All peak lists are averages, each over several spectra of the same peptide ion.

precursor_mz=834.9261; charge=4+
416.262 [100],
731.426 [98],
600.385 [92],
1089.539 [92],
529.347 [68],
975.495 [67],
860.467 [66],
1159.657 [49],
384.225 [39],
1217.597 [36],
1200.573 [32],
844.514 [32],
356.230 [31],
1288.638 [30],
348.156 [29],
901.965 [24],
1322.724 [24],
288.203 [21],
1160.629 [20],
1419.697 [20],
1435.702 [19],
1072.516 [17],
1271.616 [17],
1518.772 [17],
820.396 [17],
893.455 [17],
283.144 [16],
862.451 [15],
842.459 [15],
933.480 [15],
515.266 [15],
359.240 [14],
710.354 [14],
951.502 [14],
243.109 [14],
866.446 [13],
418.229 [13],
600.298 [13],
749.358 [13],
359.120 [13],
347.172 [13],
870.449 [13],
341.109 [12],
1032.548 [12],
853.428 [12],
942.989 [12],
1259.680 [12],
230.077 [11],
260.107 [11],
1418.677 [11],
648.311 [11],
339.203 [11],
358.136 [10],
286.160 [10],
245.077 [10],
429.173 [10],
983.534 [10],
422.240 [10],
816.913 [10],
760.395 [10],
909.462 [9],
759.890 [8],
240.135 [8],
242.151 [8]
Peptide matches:
1. GLNVMQNLLTAHPDVQAVFAQNDEMALGALR (more likely than not, 75%)
2. (+57.02)-LNVMQNLLTAHPDVQAVFAQNDEMALGALR (less likely, 10%)
More than one sequence is compatible with the scan.
Assigned peaks for the leading candidate:
- 230.077: int. ND
- 242.151: int. ALG
- 243.109: int. QN
- 245.077: int. DE
- 260.107: int. MQ
- 288.203: y2
- 341.109: int. NDE-H2O
- 347.172: int. FAQ
- 356.230: a4
- 358.136: int. QND
- 359.120: int. NDE
- 359.240: y3
- 384.225: b4
- 416.262: y4
- 429.173: int. AQND
- 515.266: b5
- 529.347: y5
- 600.298: y11-H2O^2+
- 600.385: y6
- 731.426: y7
- 842.459: y8-H2O
- 853.428: b8-NH3
- 860.467: y8
- 866.446: b16^2+
- 870.449: b8
- 893.455: b17-NH3^2+
- 901.965: b17^2+
- 942.989: b18-NH3^2+
- 951.502: b18^2+
- 975.495: y9
- 983.534: b9
- 1072.516: y10-NH3
- 1089.539: y10
- 1200.573: y11-NH3
- 1217.597: y11
- 1271.616: y12-NH3
- 1288.638: y12
- 1418.677: y13-NH3
- 1435.702: y13

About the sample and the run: Material from Escherichia coli was analysed. Fragmentation by HCD.